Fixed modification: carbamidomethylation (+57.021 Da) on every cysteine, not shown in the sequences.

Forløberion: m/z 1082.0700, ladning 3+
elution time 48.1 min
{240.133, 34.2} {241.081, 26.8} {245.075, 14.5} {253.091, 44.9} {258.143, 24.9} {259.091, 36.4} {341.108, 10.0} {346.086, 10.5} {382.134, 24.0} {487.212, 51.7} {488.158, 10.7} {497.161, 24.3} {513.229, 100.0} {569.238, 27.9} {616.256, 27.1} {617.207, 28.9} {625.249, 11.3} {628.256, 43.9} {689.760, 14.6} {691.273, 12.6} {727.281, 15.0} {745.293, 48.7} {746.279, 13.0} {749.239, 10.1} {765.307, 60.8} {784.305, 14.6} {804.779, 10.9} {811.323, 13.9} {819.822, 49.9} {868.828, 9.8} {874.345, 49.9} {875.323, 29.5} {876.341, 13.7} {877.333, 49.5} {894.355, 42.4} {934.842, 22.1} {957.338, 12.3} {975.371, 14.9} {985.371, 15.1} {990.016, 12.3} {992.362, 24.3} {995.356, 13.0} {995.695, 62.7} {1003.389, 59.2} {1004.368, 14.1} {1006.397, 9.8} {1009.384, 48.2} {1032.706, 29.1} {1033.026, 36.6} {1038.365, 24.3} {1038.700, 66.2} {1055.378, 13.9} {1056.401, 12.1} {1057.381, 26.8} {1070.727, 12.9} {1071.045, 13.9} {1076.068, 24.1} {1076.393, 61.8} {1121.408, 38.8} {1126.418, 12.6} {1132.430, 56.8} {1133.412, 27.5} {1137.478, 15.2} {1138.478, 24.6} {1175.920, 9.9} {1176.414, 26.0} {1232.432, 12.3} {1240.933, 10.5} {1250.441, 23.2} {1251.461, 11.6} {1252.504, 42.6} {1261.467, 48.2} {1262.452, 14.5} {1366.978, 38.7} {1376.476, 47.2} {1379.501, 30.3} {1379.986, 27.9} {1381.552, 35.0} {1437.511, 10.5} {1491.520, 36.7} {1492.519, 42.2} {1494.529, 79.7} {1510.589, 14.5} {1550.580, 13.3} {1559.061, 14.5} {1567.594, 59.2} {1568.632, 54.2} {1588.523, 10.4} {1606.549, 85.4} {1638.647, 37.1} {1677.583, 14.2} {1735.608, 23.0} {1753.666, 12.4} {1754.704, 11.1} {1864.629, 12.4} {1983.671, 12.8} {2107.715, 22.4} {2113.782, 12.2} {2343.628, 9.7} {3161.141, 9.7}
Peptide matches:
1. KEGGDEEEEEEDDDAGEEDKDEHDHDEL, 99%
Molecular formula: C126H182N34O67 | Matched intensity: 67% | Backbone bonds with an ion: 22 of 27 | Protein: Calreticulin (MEDL_18512, A0A8S3R7D4) | Taxon: Mytilus edulis
Identified fragments:
513.229 → y_4
628.256 → y_5
765.307 → y_6
894.355 → y_7
1009.384 → y_8
1137.478 → y_9
569.238 → y_9^2
1252.504 → y_10
1381.552 → y_11
691.273 → y_11^2
1510.589 → y_12
1567.594 → y_13
784.305 → y_13^2
1638.647 → y_14
819.822 → y_14^2
1753.666 → y_15
877.333 → y_15^2
934.842 → y_16^2
992.362 → y_17^2
1121.408 → y_19^2
1250.441 → y_21^2
1379.501 → y_23^2
258.143 → b_2
487.212 → b_5
616.256 → b_6
745.293 → b_7
874.345 → b_8
1003.389 → b_9
1132.430 → b_10
1261.467 → b_11
1376.476 → b_12
1491.520 → b_13
746.279 → b_13^2
1606.549 → b_14
1677.583 → b_15
2107.715 → b_19
1175.920 → b_21^2
1492.519 → b_26^2
876.341 → y_7-18
1550.580 → y_13-17
811.323 → y_14-17^2
868.828 → y_15-17^2
240.133 → b_2-18
727.281 → b_7-18
985.371 → b_9-18
1588.523 → b_14-18
1076.068 → parent-18^3
1076.393 → parent-17^3
241.081 → internal-EE-18
245.075 → internal-DE
253.091 → internal-HD
259.091 → internal-EE
346.086 → internal-DDD
382.134 → internal-DEH
497.161 → internal-DEHD
1176.414 → b_21^2 M+1

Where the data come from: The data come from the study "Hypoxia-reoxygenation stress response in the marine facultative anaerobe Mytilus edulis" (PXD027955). The origin of the sample is Mytilus edulis. Sample conditions: material: digestive gland mitochondria; extract: phosphoprotein enrichment; treatment: normoxic control. The peptides come from proteins digested with trypsin. MS instrument: Q Exactive.